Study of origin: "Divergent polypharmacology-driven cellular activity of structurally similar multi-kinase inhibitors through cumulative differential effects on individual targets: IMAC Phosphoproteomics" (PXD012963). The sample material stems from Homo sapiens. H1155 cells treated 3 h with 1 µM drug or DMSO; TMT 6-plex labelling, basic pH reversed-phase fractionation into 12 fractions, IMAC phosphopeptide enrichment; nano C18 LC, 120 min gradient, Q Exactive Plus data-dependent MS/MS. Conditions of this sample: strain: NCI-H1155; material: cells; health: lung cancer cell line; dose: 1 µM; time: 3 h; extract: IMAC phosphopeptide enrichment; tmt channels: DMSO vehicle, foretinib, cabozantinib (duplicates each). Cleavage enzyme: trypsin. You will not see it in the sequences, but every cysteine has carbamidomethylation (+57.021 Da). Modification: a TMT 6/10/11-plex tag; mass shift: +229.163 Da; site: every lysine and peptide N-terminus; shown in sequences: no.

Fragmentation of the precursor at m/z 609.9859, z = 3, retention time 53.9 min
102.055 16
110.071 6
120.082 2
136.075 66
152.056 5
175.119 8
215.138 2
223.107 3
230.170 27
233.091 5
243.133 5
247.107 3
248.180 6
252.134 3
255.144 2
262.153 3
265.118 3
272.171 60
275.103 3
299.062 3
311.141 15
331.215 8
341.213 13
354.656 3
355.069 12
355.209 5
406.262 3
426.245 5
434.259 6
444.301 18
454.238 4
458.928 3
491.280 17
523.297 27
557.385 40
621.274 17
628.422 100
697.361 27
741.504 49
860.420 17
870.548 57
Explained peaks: y1 = 175.119 | y2 = 272.171 | y5 = 621.274 | y5++ = 311.141 | y6++ = 354.656 | b1 = 331.215 | b2 = 444.301 | b3 = 557.385 | b4 = 628.422 | b5 = 741.504 | b6 = 870.548 | y2-NH3 = 255.144 | y3-H3PO4 = 355.209 | y4-H3PO4 = 426.245 | y5-H3PO4 = 523.297 | y5-H3PO4++ = 262.153 | y7-H3PO4 = 697.361 | y8-H3PO4 = 860.420 | internal-LE-CO = 215.138 | internal-LE = 243.133 | immonium E = 102.055 | immonium Y = 136.075 | intact tag = 230.170
Candidate peptides:
* TILALEYSSPAT(ph)PR (prob. 99%)
Mods: phosphorylation on T12
Formula: C76[13C]4H132N18[15N]O27P
Theoretical neutral mass: 1826.9382 Da
Precursor mass error: -1.3 ppm
Backbone bonds with an ion: 10 of 13
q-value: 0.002